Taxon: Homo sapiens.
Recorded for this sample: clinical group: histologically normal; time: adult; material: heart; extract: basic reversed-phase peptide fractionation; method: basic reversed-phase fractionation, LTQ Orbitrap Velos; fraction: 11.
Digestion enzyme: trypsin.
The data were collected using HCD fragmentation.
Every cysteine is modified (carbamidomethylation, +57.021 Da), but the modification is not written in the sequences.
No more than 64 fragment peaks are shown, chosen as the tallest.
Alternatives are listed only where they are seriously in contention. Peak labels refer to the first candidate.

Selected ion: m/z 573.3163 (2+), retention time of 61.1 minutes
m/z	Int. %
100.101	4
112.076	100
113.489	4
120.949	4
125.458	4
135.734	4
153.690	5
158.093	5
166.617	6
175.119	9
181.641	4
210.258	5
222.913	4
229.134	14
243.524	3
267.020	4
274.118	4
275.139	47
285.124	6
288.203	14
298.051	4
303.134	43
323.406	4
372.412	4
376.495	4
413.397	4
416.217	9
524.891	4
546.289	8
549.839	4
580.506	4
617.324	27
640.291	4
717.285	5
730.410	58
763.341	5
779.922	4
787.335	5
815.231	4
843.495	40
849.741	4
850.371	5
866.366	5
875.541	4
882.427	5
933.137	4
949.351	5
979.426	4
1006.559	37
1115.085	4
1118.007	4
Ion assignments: 175.119 y1; 288.203 y2; 546.289 y4; 617.324 y5; 730.410 y6; 843.495 y7; 1006.559 y8; 303.134 b2; 416.217 b3; 158.093 y1-NH3; 285.124 b2-H2O; 112.076 a1; 275.139 a2
Rank 1: [+42.0106]-PYILAEELR (prob. 0.99)
Modified residues: acetylation on the N-terminus
Elemental formula: C53H84N12O16
Calculated mass: 1144.6128 Da
Neutral mass: 1144.618 Da
Stretches of unproven order: none